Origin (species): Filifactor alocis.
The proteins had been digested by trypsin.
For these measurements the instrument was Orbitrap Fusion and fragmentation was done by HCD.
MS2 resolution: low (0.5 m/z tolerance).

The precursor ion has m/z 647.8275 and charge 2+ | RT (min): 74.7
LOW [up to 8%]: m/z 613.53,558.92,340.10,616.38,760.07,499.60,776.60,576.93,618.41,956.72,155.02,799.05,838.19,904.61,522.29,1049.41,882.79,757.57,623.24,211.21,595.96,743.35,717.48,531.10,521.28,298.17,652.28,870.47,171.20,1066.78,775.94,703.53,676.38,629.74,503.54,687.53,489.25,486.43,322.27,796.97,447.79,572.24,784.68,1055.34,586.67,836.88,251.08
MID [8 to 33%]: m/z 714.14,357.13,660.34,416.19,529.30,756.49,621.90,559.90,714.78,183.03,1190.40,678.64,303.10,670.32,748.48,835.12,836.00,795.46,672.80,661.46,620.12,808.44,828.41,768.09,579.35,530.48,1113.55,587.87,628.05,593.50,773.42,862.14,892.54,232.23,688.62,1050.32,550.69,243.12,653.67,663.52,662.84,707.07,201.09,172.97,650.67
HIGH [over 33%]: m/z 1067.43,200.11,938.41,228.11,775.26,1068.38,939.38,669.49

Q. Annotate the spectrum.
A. 303.10 -> y3 +AGR | 416.19 -> y4 +I | 529.30 -> y5 +I | 660.34 -> y6 +M | 775.26 -> y7 +D | 938.41 -> y8 +Y | 1067.43 -> y9 +E | 228.11 -> b2 +NL | 357.13 -> b3 +E | 1049.41 -> y9-H2O | 340.10 -> b3-NH3 | 200.11 -> a2 | 661.46 -> y6 13C | 939.38 -> y8 13C | 1068.38 -> y9 13C

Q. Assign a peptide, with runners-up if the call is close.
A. NLEYDMIIAGR [very strong]

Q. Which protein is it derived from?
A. Electron transfer flavoprotein small subunit (HMPREF0389_00743, D6GPX0), residues 107 to 117.